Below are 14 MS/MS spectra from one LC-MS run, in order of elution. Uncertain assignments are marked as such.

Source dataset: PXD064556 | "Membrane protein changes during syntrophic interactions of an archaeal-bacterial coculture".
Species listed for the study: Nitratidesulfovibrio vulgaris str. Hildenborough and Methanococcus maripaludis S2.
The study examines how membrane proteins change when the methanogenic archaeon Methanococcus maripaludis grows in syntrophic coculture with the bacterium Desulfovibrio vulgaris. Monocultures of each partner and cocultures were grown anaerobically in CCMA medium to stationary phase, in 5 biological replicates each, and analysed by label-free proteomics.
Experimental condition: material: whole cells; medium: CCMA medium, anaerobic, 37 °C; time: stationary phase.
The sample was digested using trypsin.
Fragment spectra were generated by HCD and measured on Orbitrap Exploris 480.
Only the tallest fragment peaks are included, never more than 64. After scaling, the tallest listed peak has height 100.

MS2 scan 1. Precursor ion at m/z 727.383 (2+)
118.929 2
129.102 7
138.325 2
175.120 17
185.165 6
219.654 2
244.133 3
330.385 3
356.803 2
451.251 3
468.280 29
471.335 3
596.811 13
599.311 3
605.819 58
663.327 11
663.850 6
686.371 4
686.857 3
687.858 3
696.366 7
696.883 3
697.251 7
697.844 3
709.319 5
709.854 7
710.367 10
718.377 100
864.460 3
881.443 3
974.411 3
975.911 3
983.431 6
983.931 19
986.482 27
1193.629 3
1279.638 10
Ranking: {"KDSIELQGDHRR": "90%"}
Intensity explained: 69%
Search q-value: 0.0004
Protein match: Protein translation factor SUI1 homolog (MMP1406, Q6LXE5)
Organism: Methanococcus maripaludis
Neutral mass: 1452.751 Da
Peak assignments: 175.120 (y1 +R); 468.280 (y3 +HR); 605.819 (y10^2+); 663.327 (y11^2+ +D); 244.133 (b2 +KD); 686.371 (b6); 986.482 (b9 +QGD); 1279.638 (b11 +HR); 451.251 (y3-NH3); 864.460 (y7-NH3); 596.811 (y10-H2O^2+); 718.377 (parent-H2O^2+)

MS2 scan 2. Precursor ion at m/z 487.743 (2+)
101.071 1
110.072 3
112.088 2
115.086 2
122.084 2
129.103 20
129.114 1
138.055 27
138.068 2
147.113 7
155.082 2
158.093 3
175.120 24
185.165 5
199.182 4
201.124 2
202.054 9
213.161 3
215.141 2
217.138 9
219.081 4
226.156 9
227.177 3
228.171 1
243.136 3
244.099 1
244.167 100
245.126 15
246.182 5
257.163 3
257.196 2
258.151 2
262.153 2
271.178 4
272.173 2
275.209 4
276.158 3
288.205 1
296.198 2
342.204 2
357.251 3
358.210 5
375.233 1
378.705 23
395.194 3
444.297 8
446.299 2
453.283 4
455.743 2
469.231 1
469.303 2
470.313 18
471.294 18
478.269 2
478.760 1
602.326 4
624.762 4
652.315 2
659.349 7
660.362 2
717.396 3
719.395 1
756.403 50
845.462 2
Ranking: {"AM(ox)PGGSSVPR": "99%"}
Intensity explained: 27%
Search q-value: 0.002
Protein match: D-lactate dehydrogenase (cytochrome) (DVU_0253, Q72FG1)
Organism: Nitratidesulfovibrio vulgaris
Neutral mass: 973.471 Da
Peak assignments: 175.120 (y1 +R); 272.173 (y2 +P); 602.326 (y6); 659.349 (y7 +G); 756.403 (y8 +P); 378.705 (y8^2+); 219.081 (b2 +AM(ox)); 158.093 (y1-NH3); 155.082 (b2-CH4SO); 455.743 (parent-CH4SO^2+); 112.088 (Imm-R-NH3); 129.114 (Imm-R)

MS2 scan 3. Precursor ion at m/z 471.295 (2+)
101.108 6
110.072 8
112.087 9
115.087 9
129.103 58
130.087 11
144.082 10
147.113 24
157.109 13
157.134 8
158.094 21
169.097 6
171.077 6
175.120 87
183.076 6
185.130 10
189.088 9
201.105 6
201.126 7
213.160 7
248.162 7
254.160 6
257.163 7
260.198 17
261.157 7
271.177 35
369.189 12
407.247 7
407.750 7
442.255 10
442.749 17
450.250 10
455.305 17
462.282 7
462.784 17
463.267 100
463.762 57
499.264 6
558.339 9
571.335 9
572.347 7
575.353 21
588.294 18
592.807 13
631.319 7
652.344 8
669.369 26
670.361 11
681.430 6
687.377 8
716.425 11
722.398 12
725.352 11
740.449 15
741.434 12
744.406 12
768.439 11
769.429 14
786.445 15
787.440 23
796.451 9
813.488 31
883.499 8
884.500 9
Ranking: {"KPATLGINK": "90%"}
Intensity explained: 20%
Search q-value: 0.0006
Protein match: Large ribosomal subunit protein eL15 (rpl15e, P61370)
Organism: Methanococcus maripaludis
Neutral mass: 940.575 Da
Peak assignments: 147.113 (y1 +K); 261.157 (y2 +N); 716.425 (y7); 813.488 (y8 +P); 407.247 (y8^2+); 681.430 (b7); 129.103 (y1-H2O); 130.087 (y1-NH3); 796.451 (y8-NH3); 101.108 (a1); 462.282 (parent-H2O^2+); 462.784 (parent-NH3^2+); 407.750 (y8^2+ M+1)

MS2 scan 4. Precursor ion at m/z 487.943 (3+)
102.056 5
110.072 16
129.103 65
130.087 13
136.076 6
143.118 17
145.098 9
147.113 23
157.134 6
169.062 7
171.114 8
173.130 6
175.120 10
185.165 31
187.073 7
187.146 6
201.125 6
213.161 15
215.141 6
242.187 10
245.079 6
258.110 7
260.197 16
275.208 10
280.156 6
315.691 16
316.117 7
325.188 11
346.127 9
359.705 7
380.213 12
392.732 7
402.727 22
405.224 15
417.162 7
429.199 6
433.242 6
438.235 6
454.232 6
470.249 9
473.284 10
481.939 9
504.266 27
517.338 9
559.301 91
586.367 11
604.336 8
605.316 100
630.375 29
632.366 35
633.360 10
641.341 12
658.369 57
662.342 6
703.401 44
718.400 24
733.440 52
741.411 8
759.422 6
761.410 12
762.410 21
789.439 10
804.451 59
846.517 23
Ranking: {"TRFPGVTADELKK": "99%"}
Intensity explained: 48%
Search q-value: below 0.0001
Protein match: Periplasmic chaperone PpiD (DVU_1065, Q72D64)
Organism: Nitratidesulfovibrio vulgaris
Neutral mass: 1460.807 Da
Peak assignments: 147.113 (y1 +K); 275.208 (y2 +K); 517.338 (y4 +EL); 632.366 (y5 +D); 703.401 (y6 +A); 804.451 (y7 +T); 402.727 (y7^2+); 405.224 (b3 +TRF); 559.301 (b5 +PG); 280.156 (b5^2+); 658.369 (b6 +V); 759.422 (b7 +T); 380.213 (b7^2+); 129.103 (y1-H2O); 130.087 (y1-NH3); 641.341 (b6-NH3); 741.411 (b7-H2O); 630.375 (a6); 481.939 (parent-H2O^3+); 316.117 (internal ADE); 417.162 (internal TADE); 429.199 (internal ADEL); 102.056 (Imm-E)

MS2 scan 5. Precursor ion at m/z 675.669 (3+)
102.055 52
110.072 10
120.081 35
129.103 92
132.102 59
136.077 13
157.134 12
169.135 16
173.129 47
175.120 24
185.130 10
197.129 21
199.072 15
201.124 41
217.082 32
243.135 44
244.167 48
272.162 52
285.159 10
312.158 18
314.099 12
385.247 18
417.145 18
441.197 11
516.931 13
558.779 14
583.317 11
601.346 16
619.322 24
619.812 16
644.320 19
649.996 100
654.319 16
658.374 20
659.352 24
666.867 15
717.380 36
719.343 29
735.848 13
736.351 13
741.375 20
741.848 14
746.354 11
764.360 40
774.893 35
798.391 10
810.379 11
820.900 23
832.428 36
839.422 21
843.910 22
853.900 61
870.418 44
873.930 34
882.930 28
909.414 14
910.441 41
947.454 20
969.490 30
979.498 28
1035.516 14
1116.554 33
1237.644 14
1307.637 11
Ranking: {"KNKDMEYKVTPVDESEL": "99%"}
Intensity explained: 25%
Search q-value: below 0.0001
Protein match: Uncharacterized protein (MMP0884, Q6LYV3)
Organism: Methanococcus maripaludis
Neutral mass: 2023.985 Da
Peak assignments: 132.102 (y1 +L); 746.354 (b6); 909.414 (b7 +Y); 619.322 (b10^2+ +KVT); 717.380 (b12^2+ +PV); 774.893 (b13^2+ +D); 839.422 (b14^2+ +E); 882.930 (b15^2+ +S); 947.454 (b16^2+ +E); 243.135 (y2-H2O); 873.930 (b15-H2O^2+); 312.158 (internal PVD); 441.197 (internal PVDE); 102.055 (Imm-E); 136.077 (Imm-Y)

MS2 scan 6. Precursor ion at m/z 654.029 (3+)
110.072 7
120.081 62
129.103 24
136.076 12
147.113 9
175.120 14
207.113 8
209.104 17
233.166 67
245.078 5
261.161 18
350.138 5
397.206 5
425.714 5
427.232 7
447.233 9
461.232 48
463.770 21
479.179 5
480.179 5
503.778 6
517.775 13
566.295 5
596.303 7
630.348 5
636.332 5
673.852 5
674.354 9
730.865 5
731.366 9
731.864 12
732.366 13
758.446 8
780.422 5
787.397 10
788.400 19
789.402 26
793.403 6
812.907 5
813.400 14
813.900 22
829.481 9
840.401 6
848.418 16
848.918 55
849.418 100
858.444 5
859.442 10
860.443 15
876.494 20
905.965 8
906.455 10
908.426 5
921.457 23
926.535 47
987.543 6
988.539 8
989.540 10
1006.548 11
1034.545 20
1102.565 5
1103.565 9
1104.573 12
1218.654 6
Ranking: {"AHVERAEQIPAVQEALAK": "90%"}
Intensity explained: 31%
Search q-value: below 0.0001
Protein match: Phosphoenolpyruvate synthase (DVU_1833, Q72B07)
Organism: Nitratidesulfovibrio vulgaris
Neutral mass: 1959.065 Da
Peak assignments: 147.113 (y1 +K); 758.446 (y7); 829.481 (y8 +A); 926.535 (y9 +P); 463.770 (y9^2+); 876.494 (y16^2+); 630.348 (y17^3+ +H); 209.104 (b2 +AH); 793.403 (b7); 397.206 (b7^2+); 921.457 (b8 +Q); 461.232 (b8^2+); 1034.545 (b9 +I); 517.775 (b9^2+); 566.295 (b10^2+ +P); 129.103 (y1-H2O); 1006.548 (a9); 596.303 (internal PAVQEA); 110.072 (Imm-H)

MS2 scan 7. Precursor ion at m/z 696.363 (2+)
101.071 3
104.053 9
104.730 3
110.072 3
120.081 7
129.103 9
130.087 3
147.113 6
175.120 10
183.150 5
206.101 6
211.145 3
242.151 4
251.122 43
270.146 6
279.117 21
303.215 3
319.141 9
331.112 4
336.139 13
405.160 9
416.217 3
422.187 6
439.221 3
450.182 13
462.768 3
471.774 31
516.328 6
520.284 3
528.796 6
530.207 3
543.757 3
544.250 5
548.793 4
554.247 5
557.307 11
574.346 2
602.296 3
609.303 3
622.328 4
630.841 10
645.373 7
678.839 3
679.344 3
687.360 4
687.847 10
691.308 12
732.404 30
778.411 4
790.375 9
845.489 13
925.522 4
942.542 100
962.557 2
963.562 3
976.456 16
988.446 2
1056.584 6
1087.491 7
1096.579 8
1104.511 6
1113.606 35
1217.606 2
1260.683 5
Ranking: {"MFGNPLSENVKR": "99%"}
Intensity explained: 75%
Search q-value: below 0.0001
Protein match: DNA-directed RNA polymerase subunit Rpo7 (rpo7, Q6M032)
Organism: Methanococcus maripaludis
Neutral mass: 1390.711 Da
Peak assignments: 175.120 (y1 +R); 303.215 (y2 +K); 516.328 (y4 +NV); 645.373 (y5 +E); 732.404 (y6 +S); 845.489 (y7 +L); 942.542 (y8 +P); 471.774 (y8^2+); 1056.584 (y9 +N); 528.796 (y9^2+); 1113.606 (y10 +G); 557.307 (y10^2+); 1260.683 (y11 +F); 630.841 (y11^2+); 279.117 (b2 +MF); 336.139 (b3 +G); 450.182 (b4 +N); 1217.606 (b11); 609.303 (b11^2+); 925.522 (y8-NH3); 462.768 (y8-H2O^2+); 520.284 (y9-NH3^2+); 1096.579 (y10-NH3); 548.793 (y10-NH3^2+); 622.328 (y11-NH3^2+); 530.207 (b5-NH3); 251.122 (a2); 422.187 (a4); 687.360 (parent-H2O^2+); 687.847 (parent-NH3^2+); 183.150 (internal PL-CO); 211.145 (internal PL); 319.141 (internal FGN); 104.053 (Imm-M); 120.081 (Imm-F)
Apparently also in the isolation window: SSIQWVHDYEK (2+, m/z 696.34): 147.113 (y1); 416.217 (b4); 439.221 (y3); 554.247 (y4); 602.296 (b5); 691.308 (y5); 790.375 (y6); 976.456 (y7); 1104.511 (y8)

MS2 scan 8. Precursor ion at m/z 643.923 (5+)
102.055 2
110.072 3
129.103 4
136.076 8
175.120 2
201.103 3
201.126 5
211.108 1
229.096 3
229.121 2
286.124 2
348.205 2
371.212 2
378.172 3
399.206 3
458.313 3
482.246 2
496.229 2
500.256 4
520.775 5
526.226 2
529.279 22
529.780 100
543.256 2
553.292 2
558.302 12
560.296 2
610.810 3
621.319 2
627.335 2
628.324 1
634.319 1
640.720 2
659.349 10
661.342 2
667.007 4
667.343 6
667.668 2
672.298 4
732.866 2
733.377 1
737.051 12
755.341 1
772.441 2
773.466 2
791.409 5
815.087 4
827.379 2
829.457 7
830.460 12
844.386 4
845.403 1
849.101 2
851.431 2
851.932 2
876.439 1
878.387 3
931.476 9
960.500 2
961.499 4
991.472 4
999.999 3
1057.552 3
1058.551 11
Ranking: {"KQDGNETAYPIHPSNVMITKLDESDEKR": "99%"}
Intensity explained: 34%
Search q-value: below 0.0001
Protein match: Large ribosomal subunit protein uL24 (rpl24, Q6LXE2)
Organism: Methanococcus maripaludis
Neutral mass: 3214.579 Da
Peak assignments: 175.120 (y1 +R); 634.319 (y5); 878.387 (y7 +DE); 991.472 (y8 +L); 560.296 (y9^2+ +K); 610.810 (y10^2+ +T); 732.866 (y12^2+ +MI); 931.476 (y16^2+); 621.319 (y16^3+); 999.999 (y17^2+ +H); 667.007 (y17^3+); 737.051 (y19^3+ +PI); 791.409 (y20^3+ +Y); 815.087 (y21^3+ +A); 543.256 (b5); 672.298 (b6 +E); 844.386 (b8 +TA); 876.439 (b16^2+); 529.279 (y4-H2O); 526.226 (b5-NH3); 755.341 (b7-H2O); 378.172 (b7-H2O^2+); 348.205 (internal PIH); 102.055 (Imm-E); 110.072 (Imm-H); 136.076 (Imm-Y); 667.343 (y17^3+ M+1)
Apparently also in the isolation window: EVPMGLTPASAGR (2+, m/z 643.34): 229.121 (b2); 558.302 (y6); 659.349 (y7); 829.457 (y9); 960.500 (y10); 1057.552 (y11)

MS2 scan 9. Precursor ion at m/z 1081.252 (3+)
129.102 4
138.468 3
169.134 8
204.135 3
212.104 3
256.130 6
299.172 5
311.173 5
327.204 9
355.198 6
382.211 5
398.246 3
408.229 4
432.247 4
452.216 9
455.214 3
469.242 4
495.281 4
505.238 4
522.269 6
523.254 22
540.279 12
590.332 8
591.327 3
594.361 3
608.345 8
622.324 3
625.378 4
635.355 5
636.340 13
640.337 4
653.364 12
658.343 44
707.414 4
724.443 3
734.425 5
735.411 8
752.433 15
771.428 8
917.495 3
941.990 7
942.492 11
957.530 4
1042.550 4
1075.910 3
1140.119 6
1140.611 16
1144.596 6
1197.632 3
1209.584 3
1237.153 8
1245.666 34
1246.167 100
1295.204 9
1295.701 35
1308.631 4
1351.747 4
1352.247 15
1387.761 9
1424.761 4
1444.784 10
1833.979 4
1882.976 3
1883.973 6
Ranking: {"TGPVNAIVPNPVTVPSHHGPDVVSVIPELDGK": "90%"}
Intensity explained: 53%
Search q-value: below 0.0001
Protein match: Glyceraldehyde-3-phosphate dehydrogenase (gap, Q6M0E6)
Organism: Methanococcus maripaludis
Neutral mass: 3240.734 Da
Peak assignments: 204.135 (y2 +GK); 432.247 (y4 +LD); 658.343 (y6 +PE); 771.428 (y7 +I); 957.530 (y9 +SV); 1424.761 (y14); 1882.976 (y18); 941.990 (y18^2+); 1140.119 (y22^2+); 1245.666 (y24^2+ +PN); 256.130 (b3 +TGP); 355.198 (b4 +V); 469.242 (b5 +N); 540.279 (b6 +A); 653.364 (b7 +I); 752.433 (b8 +V); 129.102 (y1-H2O); 640.337 (y6-H2O); 1237.153 (y24-NH3^2+); 452.216 (b5-NH3); 522.269 (b6-H2O); 523.254 (b6-NH3); 635.355 (b7-H2O); 636.340 (b7-NH3); 734.425 (b8-H2O); 735.411 (b8-NH3); 327.204 (a4); 212.104 (internal PN); 299.172 (internal NAI); 311.173 (internal PVN); 382.211 (internal PVNA); 408.229 (internal VPNP); 455.214 (internal PELD); 594.361 (internal PVNAIV); 608.345 (internal PNPVTV); 942.492 (y18^2+ M+1); 1883.973 (y18 M+1)

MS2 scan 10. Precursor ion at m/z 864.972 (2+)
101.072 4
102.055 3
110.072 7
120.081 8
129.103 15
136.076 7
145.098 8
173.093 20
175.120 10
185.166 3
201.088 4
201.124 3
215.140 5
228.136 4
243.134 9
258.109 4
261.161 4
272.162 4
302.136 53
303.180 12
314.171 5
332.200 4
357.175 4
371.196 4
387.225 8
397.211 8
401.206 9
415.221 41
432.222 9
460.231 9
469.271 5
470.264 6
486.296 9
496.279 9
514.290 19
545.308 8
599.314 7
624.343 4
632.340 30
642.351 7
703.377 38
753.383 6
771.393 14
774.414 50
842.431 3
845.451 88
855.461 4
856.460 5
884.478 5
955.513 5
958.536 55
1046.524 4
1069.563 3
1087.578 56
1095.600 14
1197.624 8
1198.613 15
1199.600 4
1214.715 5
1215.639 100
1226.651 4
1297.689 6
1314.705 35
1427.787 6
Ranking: {"TAELVQEIAAASIEQR": "90%"}
Intensity explained: 88%
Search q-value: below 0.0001
Protein match: Methyl-accepting chemotaxis protein (DVU_1962, Q72AN0)
Organism: Nitratidesulfovibrio vulgaris
Neutral mass: 1727.929 Da
Peak assignments: 175.120 (y1 +R); 303.180 (y2 +Q); 432.222 (y3 +E); 545.308 (y4 +I); 632.340 (y5 +S); 703.377 (y6 +A); 774.414 (y7 +A); 845.451 (y8 +A); 958.536 (y9 +I); 1087.578 (y10 +E); 1215.639 (y11 +Q); 1314.705 (y12 +V); 1427.787 (y13 +L); 173.093 (b2 +TA); 302.136 (b3 +E); 415.221 (b4 +L); 514.290 (b5 +V); 642.351 (b6 +Q); 771.393 (b7 +E); 884.478 (b8 +I); 955.513 (b9 +A); 1069.563 (y10-H2O); 1197.624 (y11-H2O); 1198.613 (y11-NH3); 599.314 (y11-H2O^2+); 397.211 (b4-H2O); 496.279 (b5-H2O); 624.343 (b6-H2O); 753.383 (b7-H2O); 145.098 (a2); 387.225 (a4); 486.296 (a5); 201.088 (internal AE); 201.124 (internal SI); 215.140 (internal EL-CO); 228.136 (internal VQ); 243.134 (internal EL); 258.109 (internal QE); 272.162 (internal ASI); 314.171 (internal AEL); 371.196 (internal QEI); 401.206 (internal ASIE); 470.264 (internal ELVQ); 101.072 (Imm-Q); 102.055 (Imm-E)

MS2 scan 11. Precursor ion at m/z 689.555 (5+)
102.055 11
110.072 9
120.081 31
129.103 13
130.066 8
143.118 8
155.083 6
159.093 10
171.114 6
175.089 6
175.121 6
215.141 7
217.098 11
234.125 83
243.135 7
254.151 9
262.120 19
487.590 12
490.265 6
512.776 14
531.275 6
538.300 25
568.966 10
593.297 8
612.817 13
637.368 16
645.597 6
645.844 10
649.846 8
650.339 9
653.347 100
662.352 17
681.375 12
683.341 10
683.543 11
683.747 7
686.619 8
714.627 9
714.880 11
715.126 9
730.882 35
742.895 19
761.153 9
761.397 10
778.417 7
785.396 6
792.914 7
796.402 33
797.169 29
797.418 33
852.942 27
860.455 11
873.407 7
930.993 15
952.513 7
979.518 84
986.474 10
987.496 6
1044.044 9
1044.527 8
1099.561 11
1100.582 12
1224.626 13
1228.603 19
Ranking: {"AVELEDLNETIKTMSDGISVLVNQSSEEHKK": "60%"}
Neutral mass: 3442.739 Da
Peak assignments: 593.297 (y10^2+); 649.846 (y11^2+ +L); 742.895 (y13^2+ +SV); 171.114 (b2 +AV); 129.103 (y1-H2O); 785.396 (b14-H2O^2+); 143.118 (a2); 102.055 (Imm-E); 110.072 (Imm-H)

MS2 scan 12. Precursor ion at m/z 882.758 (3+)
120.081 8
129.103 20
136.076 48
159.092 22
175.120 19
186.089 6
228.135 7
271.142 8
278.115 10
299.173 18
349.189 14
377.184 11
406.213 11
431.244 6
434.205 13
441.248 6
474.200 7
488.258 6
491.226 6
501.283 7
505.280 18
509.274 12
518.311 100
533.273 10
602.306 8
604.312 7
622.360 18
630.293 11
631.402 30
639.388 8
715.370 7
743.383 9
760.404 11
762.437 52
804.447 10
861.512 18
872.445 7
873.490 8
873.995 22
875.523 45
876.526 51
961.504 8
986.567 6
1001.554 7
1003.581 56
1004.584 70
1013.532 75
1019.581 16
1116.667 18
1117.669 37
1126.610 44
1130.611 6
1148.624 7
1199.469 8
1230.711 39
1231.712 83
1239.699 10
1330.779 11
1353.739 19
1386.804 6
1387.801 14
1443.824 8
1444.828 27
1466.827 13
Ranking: {"MGDFENYQVDIWEGTPYVEILK": "60%"}
Neutral mass: 2645.252 Da
Peak assignments: 861.512 (y7); 1019.581 (y9 +GT); 1148.624 (y10 +E); 1199.469 (b10); 129.103 (y1-H2O); 1001.554 (y9-H2O); 501.283 (y9-H2O^2+); 1130.611 (y10-H2O); 120.081 (Imm-F); 136.076 (Imm-Y); 159.092 (Imm-W)
Apparently also in the isolation window: GVYGGVNLQIMLPFVR (2+, m/z 881.99): 175.120 (y1); 377.184 (b4); 434.205 (b5); 518.311 (y4); 533.273 (b6); 760.404 (b8); 762.437 (y6); 875.523 (y7); 1003.581 (y8); 1116.667 (y9); 1230.711 (y10)

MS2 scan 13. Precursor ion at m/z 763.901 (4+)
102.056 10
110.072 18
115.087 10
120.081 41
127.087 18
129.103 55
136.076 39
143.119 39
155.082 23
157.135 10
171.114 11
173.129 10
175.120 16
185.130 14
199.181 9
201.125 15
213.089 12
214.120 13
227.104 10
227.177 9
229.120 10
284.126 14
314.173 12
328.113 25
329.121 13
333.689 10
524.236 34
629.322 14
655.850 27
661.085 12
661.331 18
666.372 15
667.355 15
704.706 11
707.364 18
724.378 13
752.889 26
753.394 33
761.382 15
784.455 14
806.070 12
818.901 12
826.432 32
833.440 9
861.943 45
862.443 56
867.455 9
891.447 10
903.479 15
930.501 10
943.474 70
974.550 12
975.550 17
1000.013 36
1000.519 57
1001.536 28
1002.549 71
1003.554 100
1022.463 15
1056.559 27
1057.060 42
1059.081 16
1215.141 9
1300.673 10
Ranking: {"GIGPETADSILLYAFGHPSFVVDAYTRR": "90%"}
Intensity explained: 50%
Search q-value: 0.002
Protein match: DNA repair protein, HhH-GPD family (DVU_2338, Q729L2)
Organism: Nitratidesulfovibrio vulgaris
Neutral mass: 3051.575 Da
Peak assignments: 175.120 (y1 +R); 666.372 (y5); 333.689 (y5^2+); 655.850 (y11^2+); 724.378 (y12^2+ +H); 752.889 (y13^2+ +G); 826.432 (y14^2+ +F); 861.943 (y15^2+ +A); 943.474 (y16^2+ +Y); 629.322 (y16^3+); 1000.013 (y17^2+ +L); 1056.559 (y18^2+ +L); 704.706 (y18^3+); 833.440 (y22^3+); 171.114 (b2 +GI); 143.119 (a2); 284.126 (internal GPE); 314.173 (internal VVD); 102.056 (Imm-E); 110.072 (Imm-H); 120.081 (Imm-F); 136.076 (Imm-Y); 753.394 (y13^2+ M+1); 862.443 (y15^2+ M+1); 1000.519 (y17^2+ M+1); 1057.060 (y18^2+ M+1)

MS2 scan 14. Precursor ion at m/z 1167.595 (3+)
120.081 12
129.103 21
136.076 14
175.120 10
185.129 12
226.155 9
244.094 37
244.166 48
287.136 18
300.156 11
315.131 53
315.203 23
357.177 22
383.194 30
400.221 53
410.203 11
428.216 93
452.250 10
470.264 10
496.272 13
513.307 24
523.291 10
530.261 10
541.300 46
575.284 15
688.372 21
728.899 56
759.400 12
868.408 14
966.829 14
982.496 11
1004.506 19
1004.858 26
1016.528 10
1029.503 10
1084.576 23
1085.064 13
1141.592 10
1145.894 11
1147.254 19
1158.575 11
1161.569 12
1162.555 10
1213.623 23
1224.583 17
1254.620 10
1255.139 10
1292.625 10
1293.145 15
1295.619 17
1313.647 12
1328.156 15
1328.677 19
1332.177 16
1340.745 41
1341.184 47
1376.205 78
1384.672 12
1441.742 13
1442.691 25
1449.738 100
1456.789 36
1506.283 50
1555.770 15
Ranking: {"VWFVGPIWVEDDYFYKKAGSPVAAATLDEAR": "90%"}
Intensity explained: 26%
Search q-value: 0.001
Protein match: Amino acid ABC transporter substrate-binding protein, PAAT family (Dvul_1683, A0A0H3A822)
Organism: Nitratidesulfovibrio vulgaris
Neutral mass: 3499.763 Da
Peak assignments: 175.120 (y1 +R); 1016.528 (y10); 1456.789 (y15); 728.899 (y15^2+); 1084.576 (b9); 1213.623 (b10 +E); 1328.677 (b11 +D); 1292.625 (b22^2+); 1328.156 (b23^2+ +A); 1449.738 (b26^2+ +AAT); 1506.283 (b27^2+ +L); 1161.569 (parent-H2O^3+); 120.081 (Imm-F); 136.076 (Imm-Y)